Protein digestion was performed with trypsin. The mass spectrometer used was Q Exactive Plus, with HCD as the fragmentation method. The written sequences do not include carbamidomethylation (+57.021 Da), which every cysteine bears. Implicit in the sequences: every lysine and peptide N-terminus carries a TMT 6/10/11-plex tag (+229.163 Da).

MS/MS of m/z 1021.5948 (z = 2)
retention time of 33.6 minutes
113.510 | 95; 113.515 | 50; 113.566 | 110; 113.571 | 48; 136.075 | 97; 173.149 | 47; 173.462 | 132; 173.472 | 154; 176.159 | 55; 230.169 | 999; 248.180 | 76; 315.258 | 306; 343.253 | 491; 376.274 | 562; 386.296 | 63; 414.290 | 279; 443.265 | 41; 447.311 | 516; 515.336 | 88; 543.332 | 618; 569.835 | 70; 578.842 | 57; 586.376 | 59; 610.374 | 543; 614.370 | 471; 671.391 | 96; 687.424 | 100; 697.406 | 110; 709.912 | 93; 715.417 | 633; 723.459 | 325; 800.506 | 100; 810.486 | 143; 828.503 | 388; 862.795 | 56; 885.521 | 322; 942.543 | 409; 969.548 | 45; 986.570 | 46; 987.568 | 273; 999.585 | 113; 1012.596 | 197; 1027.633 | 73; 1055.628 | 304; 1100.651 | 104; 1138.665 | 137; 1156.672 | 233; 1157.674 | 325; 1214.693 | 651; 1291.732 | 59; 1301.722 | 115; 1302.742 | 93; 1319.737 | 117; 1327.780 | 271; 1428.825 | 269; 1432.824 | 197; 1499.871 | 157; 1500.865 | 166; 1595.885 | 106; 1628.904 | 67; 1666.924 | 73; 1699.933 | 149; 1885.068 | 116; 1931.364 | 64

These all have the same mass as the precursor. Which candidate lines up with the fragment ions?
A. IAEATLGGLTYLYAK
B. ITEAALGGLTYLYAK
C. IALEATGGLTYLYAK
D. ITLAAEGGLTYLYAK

Candidate A: IAEATLGGLTYLYAK. Match counts for b and y ions: 27 for A, 21 for B, 21 for C and 19 for D.

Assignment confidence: near certain
Ions assigned:
Imm-Y	136.08
cleaved tag	230.17
a1	315.26
b1	343.25
y1	376.27
a2	386.30
b2	414.29
y2	447.31
a3	515.34
b3	543.33
a4	586.38
y3	610.37
b4	614.37
a5	687.42
b5-H2O	697.41
b5	715.42
y4	723.46
a6	800.51
b6-H2O	810.49
b6	828.50
b7	885.52
b8	942.54
y6	987.57
p-H2O²⁺	1012.60
a9	1027.63
b9	1055.63
y7	1100.65
b10-H2O	1138.67
b10	1156.67
y8	1157.67
y9	1214.69
b11-H2O	1301.72
b11	1319.74
y10	1327.78
y11	1428.83
b12	1432.82
y12	1499.87
y12 M+1	1500.87
b13	1595.89
y13	1628.90
b14	1666.92
y14	1699.93